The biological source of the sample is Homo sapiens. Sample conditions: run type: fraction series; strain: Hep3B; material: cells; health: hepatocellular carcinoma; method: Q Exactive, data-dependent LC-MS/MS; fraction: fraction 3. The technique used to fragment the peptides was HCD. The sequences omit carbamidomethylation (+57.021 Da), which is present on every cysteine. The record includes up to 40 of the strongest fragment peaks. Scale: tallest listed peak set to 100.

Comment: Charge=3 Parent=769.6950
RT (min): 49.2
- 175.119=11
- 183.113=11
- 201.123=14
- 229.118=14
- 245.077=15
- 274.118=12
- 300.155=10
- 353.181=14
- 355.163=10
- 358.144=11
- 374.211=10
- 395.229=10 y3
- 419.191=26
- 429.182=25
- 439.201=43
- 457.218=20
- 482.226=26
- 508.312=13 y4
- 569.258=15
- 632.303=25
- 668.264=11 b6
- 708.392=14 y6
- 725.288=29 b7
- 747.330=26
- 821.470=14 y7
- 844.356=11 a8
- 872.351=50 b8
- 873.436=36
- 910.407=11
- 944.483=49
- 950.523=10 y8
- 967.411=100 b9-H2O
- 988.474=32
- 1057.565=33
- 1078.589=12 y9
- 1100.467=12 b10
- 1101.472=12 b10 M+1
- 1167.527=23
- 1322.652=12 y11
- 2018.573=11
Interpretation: HDVNSDGFLDEQELEALFTK
Match confidence: secure
Chemical formula: C101H151N25O37
Calculated monoisotopic mass: 2306.0703 Da
Precursor mass error: -3.1 ppm
Matched intensity: 37%
Residues the ladder does not order: H1-D6, E15-A16, F18-K20